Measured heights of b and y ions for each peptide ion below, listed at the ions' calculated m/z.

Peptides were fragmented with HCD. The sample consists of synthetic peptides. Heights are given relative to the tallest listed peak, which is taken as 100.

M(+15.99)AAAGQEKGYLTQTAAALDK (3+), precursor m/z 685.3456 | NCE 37
147.113 28 y1
219.080 100 b2
262.140 47 y2
290.117 50 b3
361.154 6 b4
375.224 31 y3
430.700 2 b9++
446.261 39 y4
516.290 2 y10++
517.298 35 y5
546.234 2 b6
588.335 24 y6
675.277 2 b7
689.383 33 y7
690.380 15 y13++
817.441 13 y8
847.441 9 y16++
860.393 7 b9
882.960 3 y17++
918.479 35 y18++
918.489 35 y9
1023.456 4 b10
1031.573 12 y10
1136.541 2 b11
1194.636 5 y11
1251.658 18 y12
1379.753 6 y13
1508.796 2 y14

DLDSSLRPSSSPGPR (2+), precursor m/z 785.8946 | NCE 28
175.119 2 y1
229.118 2 b2
272.172 1 y2
344.145 3 b3
426.246 6 y4
431.177 1 b4
470.752 1 y9++
513.278 1 y5
518.209 2 b5
527.294 1 y10++
570.810 3 y11++
600.310 1 y6
614.326 100 y12++
631.293 1 b6
671.839 5 y13++
687.342 1 y7
728.381 66 y14++
784.395 30 y8
787.394 11 b7
1058.511 1 b10
1145.543 9 b11
1299.618 3 b13
1396.670 1 b14

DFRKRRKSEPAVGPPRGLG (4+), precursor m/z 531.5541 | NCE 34
189.123 1 y2
250.153 1 y5++
298.679 41 y6++
327.190 14 y7++
329.870 1 b7+++
352.204 1 b5++
376.724 2 y8++
401.895 33 b9+++
419.204 1 b3
430.254 1 b6++
434.246 26 b10+++
457.925 79 b11+++
460.769 2 y10++
490.948 63 b12+++
499.299 66 y5
509.955 46 b13+++
537.818 1 b8++
542.306 3 b14+++
596.352 48 y6
602.339 9 b9++
645.698 1 b17+++
650.865 2 b10++
653.373 100 y7
683.392 2 b18+++
686.384 54 b11++
735.918 11 b12++
752.441 17 y8
764.429 15 b13++
823.478 2 y9
920.531 4 y10

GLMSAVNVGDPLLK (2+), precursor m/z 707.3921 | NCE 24
147.113 12 y1
171.113 8 b2
260.197 7 y2
302.153 13 b3
389.185 14 b4
428.250 6 y8++
460.222 21 b5
470.334 45 y4
477.785 1 y9++
513.303 2 y10++
556.819 3 y11++
559.291 21 b6
585.361 10 y5
622.339 25 y12++
642.382 91 y6
673.334 8 b7
741.451 34 y7
772.402 21 b8
829.424 2 b9
855.493 100 y8
944.451 7 b10
954.562 81 y9
1025.599 29 y10
1112.631 49 y11
1154.587 2 b12
1243.672 9 y12
1267.672 5 b13